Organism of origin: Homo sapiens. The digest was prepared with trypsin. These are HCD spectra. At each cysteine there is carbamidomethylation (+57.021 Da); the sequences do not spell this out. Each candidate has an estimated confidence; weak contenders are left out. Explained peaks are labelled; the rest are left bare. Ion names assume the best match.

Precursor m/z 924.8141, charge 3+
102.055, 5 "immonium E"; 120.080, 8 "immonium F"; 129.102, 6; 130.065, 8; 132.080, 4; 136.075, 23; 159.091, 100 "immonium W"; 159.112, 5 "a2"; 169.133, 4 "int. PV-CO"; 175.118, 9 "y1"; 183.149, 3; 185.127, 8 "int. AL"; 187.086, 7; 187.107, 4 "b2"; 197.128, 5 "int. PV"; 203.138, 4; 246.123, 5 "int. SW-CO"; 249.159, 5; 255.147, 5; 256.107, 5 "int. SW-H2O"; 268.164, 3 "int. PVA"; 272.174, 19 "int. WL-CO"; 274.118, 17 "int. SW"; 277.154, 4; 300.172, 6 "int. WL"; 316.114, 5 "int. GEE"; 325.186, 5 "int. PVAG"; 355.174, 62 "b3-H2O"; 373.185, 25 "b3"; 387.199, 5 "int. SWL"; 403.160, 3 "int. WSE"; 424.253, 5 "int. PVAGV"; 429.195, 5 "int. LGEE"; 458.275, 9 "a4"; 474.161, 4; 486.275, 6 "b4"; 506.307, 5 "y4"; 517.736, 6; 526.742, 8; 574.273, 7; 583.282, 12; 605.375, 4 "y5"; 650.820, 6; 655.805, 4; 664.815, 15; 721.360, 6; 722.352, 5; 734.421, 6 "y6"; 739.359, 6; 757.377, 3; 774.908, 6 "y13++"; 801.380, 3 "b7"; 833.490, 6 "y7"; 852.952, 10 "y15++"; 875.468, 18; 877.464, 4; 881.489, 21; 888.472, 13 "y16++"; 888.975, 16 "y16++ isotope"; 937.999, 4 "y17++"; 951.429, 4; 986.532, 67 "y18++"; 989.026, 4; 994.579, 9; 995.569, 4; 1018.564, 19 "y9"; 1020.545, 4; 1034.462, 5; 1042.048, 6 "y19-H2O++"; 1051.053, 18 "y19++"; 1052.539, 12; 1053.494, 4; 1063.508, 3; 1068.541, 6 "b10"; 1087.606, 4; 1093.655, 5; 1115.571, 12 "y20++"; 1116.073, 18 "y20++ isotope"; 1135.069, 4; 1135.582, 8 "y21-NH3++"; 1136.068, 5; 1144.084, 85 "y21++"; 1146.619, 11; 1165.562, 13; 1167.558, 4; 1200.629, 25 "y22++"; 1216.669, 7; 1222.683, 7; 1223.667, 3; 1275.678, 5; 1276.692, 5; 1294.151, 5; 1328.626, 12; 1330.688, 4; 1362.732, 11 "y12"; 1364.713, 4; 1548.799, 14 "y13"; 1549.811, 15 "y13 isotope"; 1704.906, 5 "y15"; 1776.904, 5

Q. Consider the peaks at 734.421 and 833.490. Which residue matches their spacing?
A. The residue mass of valine (V) is 99.068, which matches the gap of 99.069.

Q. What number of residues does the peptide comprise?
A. 25 residues in total.

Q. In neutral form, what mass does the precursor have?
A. 2771.420 Da = 3 × (m/z − 1.00728).

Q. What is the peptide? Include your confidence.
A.
1. VSWLGEEPVAGVWSEKGQVEVFALR [0.99]

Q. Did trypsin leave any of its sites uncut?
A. n = 1; after K16.

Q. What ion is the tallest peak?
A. m/z 159.091 is identified as immonium W, representing the immonium ion of tryptophan.

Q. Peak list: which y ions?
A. y1, y4, y5, y6, y7, y9, y12, y13, y15, y16, y17, y18, y19, y20, y21 and y22.